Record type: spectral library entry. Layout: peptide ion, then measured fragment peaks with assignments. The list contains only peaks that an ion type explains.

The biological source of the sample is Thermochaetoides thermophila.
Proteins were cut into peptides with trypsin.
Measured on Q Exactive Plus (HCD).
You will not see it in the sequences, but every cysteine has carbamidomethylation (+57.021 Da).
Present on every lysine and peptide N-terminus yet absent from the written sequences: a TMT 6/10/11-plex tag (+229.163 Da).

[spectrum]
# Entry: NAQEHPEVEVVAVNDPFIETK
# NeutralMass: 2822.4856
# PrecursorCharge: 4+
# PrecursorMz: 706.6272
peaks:
120.080  7% <imm F>; 171.112  4% <int(VA)>; 185.091  4% <int(DP-CO)>; 213.086  3% <int(DP)>; 217.133  20% <int(PF-CO)>;
230.076  5% <int(ND)>; 230.170  8% <whole tag>; 245.128  17% <int(PF)>; 326.171  3% <int(PEV)>; 329.144  7% <int(AQE)>;
358.211  5% <int(PFI)>; 360.154  4% <int(DPF)>; 376.274  25% <y1>; 400.182  5% <int(AVND)>; 405.208  6% <b5²⁺>;
477.322  49% <y2>; 482.288  13% <y6²⁺>; 487.255  4% <int(PFIE)>; 518.255  14% <b7²⁺>; 554.283  6% <int(PEVEV)>;
567.788  14% <b8²⁺>; 588.354  13% <y3-H2O>; 606.365  86% <y3>; 632.310  89% <b9²⁺>; 672.349  6% <b4>;
672.837  4% <b10-H2O²⁺>; 681.844  100% <b10²⁺>; 719.448  47% <y4>; 731.379  81% <b11²⁺>; 766.897  80% <b12²⁺>;
809.408  29% <b5>; 816.432  11% <b13²⁺>; 848.506  3% <y5-H2O>; 866.517  13% <y5>; 873.451  10% <b14²⁺>;
922.456  6% <b15-NH3²⁺>; 930.964  37% <b15²⁺>; 963.566  19% <y6>; 1263.617  3% <b9>; 1362.687  4% <b10>
Estimated probability: 99%

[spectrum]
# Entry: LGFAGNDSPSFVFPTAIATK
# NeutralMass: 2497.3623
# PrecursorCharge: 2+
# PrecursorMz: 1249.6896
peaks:
120.080  10% <imm F>; 230.169  56% <whole tag>; 252.133  5% <int(PTA-H2O)>; 270.144  6% <int(PTA)>; 315.258  11% <a1>;
343.253  21% <b1>; 376.275  35% <y1>; 400.274  12% <b2>; 431.229  4% <int(PSFV)>; 477.322  33% <y2>;
519.348  15% <a3>; 547.342  29% <b3>; 548.359  52% <y3>; 590.386  7% <a4>; 618.380  24% <b4>;
661.443  17% <y4>; 675.402  11% <b5>; 732.481  13% <y5>; 761.451  4% <a6>; 789.444  15% <b6>;
904.471  100% <b7>; 912.570  5% <y7-H2O>; 930.580  89% <y7>; 963.505  7% <a8>; 991.503  45% <b8>;
1077.647  42% <y8>; 1157.575  4% <b10-H2O>; 1175.586  13% <b10>; 1176.716  12% <y9>; 1240.686  8% <precursor-H2O²⁺>;
1241.180  20% <precursor-NH3²⁺>; 1294.653  7% <a11>; 1304.645  4% <b11-H2O>; 1322.656  23% <b11>; 1421.721  24% <b12>;
1507.872  13% <y12>; 1540.805  4% <a13>; 1568.784  19% <b13>; 1594.899  11% <y13>; 1595.902  12% <y13 M+1>
Estimated probability: 99%